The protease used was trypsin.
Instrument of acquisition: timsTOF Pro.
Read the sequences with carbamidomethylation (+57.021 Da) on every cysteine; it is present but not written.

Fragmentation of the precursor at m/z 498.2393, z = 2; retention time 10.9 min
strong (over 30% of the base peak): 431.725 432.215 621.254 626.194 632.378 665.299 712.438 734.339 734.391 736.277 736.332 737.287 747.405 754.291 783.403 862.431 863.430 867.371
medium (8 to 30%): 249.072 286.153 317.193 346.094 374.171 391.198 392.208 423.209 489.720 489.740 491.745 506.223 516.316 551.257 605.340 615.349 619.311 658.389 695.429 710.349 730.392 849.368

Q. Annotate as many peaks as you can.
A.
- 249.072: y2
- 626.194: y5
- 754.291: y6
- 867.371: y7
- 632.378: b5
- 747.405: b6
- 862.431: b7
- 736.277: y6-H2O
- 849.368: y7-H2O
- 615.349: b5-NH3
- 423.209: b7-NH3(2+)
- 489.720: prec-NH3(2+)
- 391.198: int KFD
- 506.223: int KFDD

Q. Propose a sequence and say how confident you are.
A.
#1 KIKFDDDD, high, 99%